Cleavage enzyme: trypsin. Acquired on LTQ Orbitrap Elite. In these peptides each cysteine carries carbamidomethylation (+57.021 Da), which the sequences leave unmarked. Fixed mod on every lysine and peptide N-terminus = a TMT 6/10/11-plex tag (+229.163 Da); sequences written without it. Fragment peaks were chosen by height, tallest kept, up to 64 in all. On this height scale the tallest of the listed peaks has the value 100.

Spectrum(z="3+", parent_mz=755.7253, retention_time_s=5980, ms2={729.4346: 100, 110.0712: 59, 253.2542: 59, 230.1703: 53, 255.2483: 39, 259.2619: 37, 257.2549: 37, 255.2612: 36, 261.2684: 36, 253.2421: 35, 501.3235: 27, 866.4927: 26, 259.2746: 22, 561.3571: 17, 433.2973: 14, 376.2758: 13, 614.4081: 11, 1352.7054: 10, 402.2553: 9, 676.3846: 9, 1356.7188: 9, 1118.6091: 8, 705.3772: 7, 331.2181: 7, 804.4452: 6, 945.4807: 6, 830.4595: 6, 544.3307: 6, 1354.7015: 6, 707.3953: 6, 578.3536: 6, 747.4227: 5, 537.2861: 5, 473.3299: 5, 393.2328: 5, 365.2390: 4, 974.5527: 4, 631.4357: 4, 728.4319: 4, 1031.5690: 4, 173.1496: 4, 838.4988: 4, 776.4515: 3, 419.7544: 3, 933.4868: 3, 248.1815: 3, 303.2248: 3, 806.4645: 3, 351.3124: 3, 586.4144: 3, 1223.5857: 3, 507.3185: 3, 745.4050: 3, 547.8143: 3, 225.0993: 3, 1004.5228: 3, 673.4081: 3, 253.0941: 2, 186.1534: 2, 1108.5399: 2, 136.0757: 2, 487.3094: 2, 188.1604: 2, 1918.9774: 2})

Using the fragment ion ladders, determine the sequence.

The precursor's neutral mass is 2264.154 Da, given m/z 755.7253 and charge 3+.

From a start of water plus a proton (19.018), the y ions read from the C-terminal end:
y1 376.2758: +357.2580 = K(+229.16)
y2 433.2973: +57.0215 = G
y3 561.3571: +128.0598 = Q
y4 676.3846: +115.0275 = D
y5 747.4227: +71.0381 = A
What is left from the last y ion to MH+: 1517.74 = residues left unassigned

b ions, from the N-terminus, starting at a proton (1.007):
b1 331.2181: +330.2108 = T with the terminal +229.16
b2 402.2553: +71.0372 = A
b3 501.3235: +99.0682 = V
b4 614.4081: +113.0846 = L/I
b5 729.4346: +115.0265 = D
b6 866.4927: +137.0581 = H

Across the two ladders, b 866.4927 to the complement of y 747.4227: 652.25 = residues left unassigned

From these steps alone: TAVLDH{652.25}ADQGK. Mass does not tell L from I, so L stands for either.

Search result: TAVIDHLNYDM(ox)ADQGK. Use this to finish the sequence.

- LNYDM(ox): calculated 652.253, observed 652.25
The peptide's calculated mass is 2264.151 Da.

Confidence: almost certain
Annotation:
110.07: immonium H
136.08: immonium Y
230.17: tag ion
303.22: a1
331.22: b1
376.28: y1
402.26: b2
433.30: y2
473.33: a3
501.32: b3
544.33: y3-NH3
561.36: y3
586.41: a4
614.41: b4
676.38: y4
729.43: b5
747.42: y5
830.46: y6-CH4SO
838.50: a6
866.49: b6
945.48: y7-CH4SO
Probably co-isolated: YSGPAVEAMK (2+), giving y2 507.32, b3 537.29, y3 578.35, b5 705.38, y4 707.40, b6 804.45, y5 806.46, b7 933.49, y7 974.55, b8 1004.52, y9 1118.61